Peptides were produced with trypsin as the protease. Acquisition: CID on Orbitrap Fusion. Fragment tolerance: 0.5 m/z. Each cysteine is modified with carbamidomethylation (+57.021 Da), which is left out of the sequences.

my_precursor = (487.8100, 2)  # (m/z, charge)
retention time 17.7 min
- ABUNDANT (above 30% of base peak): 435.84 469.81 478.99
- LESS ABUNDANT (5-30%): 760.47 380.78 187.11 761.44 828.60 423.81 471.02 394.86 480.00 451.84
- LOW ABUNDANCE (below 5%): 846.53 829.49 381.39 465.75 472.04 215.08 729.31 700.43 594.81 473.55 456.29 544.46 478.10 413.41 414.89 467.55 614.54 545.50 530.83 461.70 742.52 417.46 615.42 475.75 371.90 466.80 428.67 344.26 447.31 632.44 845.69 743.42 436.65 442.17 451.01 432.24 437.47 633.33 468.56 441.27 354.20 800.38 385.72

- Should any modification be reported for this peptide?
  Nope.

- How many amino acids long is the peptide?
  Peptide length = 8 residues.

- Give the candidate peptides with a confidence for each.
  {"TISELRKK": "very strong"}

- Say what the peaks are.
  187.11 -> a2 | 215.08 -> b2 | 380.78 -> y6 2+ | 478.99 -> p-H2O 2+ | 700.43 -> b6 | 760.47 -> y6 | 761.44 -> y6 13C | 828.60 -> b7 | 829.49 -> b7 13C

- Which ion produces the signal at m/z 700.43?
  At m/z 700.43: b6, corresponding to the first 6 residues (TISELR), charge 1+.

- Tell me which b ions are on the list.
  b2, b6 and b7.

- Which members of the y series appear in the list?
  y6.